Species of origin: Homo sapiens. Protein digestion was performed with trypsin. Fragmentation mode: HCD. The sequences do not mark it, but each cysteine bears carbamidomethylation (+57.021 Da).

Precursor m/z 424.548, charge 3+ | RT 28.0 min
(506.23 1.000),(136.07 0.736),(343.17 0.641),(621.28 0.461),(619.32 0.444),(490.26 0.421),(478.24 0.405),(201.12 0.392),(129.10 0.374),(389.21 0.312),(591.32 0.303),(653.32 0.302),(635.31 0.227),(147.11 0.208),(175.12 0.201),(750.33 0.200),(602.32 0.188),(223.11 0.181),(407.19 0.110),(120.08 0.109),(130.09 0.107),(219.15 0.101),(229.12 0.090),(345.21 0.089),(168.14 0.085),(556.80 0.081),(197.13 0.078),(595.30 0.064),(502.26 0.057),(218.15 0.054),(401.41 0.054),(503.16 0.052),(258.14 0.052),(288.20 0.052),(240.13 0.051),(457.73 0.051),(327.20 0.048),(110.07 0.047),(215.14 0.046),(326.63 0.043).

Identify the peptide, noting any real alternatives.
1. RGEYIYTGNAK - near certain

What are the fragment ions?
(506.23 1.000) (b4),(136.07 0.736) (immonium Y),(343.17 0.641) (b3),(621.28 0.461) (?),(619.32 0.444) (b5),(490.26 0.421) (y5),(478.24 0.405) (a4),(201.12 0.392) (y2-NH3),(129.10 0.374) (y1-H2O),(389.21 0.312) (y4),(591.32 0.303) (a5),(653.32 0.302) (y6),(635.31 0.227) (y6-H2O),(147.11 0.208) (y1),(175.12 0.201) (?),(750.33 0.200) (?),(602.32 0.188) (?),(223.11 0.181) (?),(407.19 0.110) (?),(120.08 0.109) (?),(130.09 0.107) (y1-NH3),(219.15 0.101) (?),(229.12 0.090) (?),(345.21 0.089) (?),(168.14 0.085) (?),(556.80 0.081) (?),(197.13 0.078) (?),(595.30 0.064) (?),(502.26 0.057) (?),(218.15 0.054) (y2),(401.41 0.054) (?),(503.16 0.052) (?),(258.14 0.052) (?),(288.20 0.052) (?),(240.13 0.051) (?),(457.73 0.051) (?),(327.20 0.048) (?),(110.07 0.047) (?),(215.14 0.046) (?),(326.63 0.043) (?).

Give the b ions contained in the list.
b3, b4 and b5.

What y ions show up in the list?
y1, y2, y4, y5 and y6.

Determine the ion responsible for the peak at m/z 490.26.
The peak at m/z 490.26 is assigned to y5, which represents the last 5 residues (TGNAK), charge 1+.